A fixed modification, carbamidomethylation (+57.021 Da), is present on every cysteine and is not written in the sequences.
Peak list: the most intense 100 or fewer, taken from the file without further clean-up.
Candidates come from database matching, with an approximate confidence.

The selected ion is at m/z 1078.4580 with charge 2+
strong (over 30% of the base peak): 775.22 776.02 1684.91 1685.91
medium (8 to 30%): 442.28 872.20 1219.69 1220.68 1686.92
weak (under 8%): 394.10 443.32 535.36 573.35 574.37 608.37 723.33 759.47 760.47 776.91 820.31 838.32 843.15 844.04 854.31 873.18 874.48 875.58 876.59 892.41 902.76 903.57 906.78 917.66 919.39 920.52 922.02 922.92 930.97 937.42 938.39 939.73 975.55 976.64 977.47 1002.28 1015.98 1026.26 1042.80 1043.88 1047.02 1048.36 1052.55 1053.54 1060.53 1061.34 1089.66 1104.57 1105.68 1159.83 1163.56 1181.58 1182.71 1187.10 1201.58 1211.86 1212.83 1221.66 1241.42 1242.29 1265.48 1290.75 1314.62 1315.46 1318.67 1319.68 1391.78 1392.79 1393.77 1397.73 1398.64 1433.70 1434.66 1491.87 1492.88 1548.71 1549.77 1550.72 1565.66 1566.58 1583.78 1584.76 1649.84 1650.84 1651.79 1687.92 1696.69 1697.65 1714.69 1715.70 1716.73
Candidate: YDDLTDDVDETDGEMPVVK
P(correct): 0.99
Elemental formula: C90H138N20O39S
Calculated mass: 2154.9151 Da
Precursor mass error: -6.3 ppm
Share of listed intensity explained: 46%
Bonds covered: 12 of 18
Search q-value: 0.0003
Source protein: Translation initiation factor IF-3 (CHLRE_01g001550v5, A0A2K3E4Q0)
Position in protein: 264-282
Protein's organism: Chlamydomonas reinhardtii
Measured neutral mass: 2154.901 Da
Order taken from the database: Y1-D3, G13-E14, P16-K19
Fragment assignments: 775.22 = y14++; 1219.69 = y11; 1220.68 = y11 13C; 442.28 = y4; 1548.71 = y14; 975.55 = y9; 1549.77 = y14 13C; 874.48 = y8; 937.42 = b8; 1104.57 = y10; 1715.70 = b15 13C; 1714.69 = b15; 573.35 = y5; 1649.84 = y15; 1433.70 = y13; 976.64 = y9 13C; 1318.67 = y12; 1434.66 = y13 13C; 759.47 = y7; 1052.55 = b9; 919.39 = b8-H2O; 1319.68 = y12 13C; 875.58 = y8 13C; 394.10 = b3; 1697.65 = b15-H2O 13C; 1181.58 = b10; 1105.68 = y10 13C; 1584.76 = b14 13C; 1583.78 = b14; 1696.69 = b15-H2O; 1201.58 = y11-H2O; 938.39 = b8 13C; 1053.54 = b9 13C; 443.32 = y4 13C; 920.52 = b8-H2O 13C; 574.37 = y5 13C

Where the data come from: The analysed material came from Chlamydomonas reinhardtii. Recorded for this sample: run type: fraction series; strain: UTEX 2337 (cell wall-less); material: whole cells; extract: nuclear extract (CelLytic PN kit); method: size exclusion fractionation (BioSep-SEC-s4000), Orbitrap Fusion; fraction: 34. The peptides result from digestion with trypsin. Fragments were measured at unit resolution, so match them within 0.5 m/z.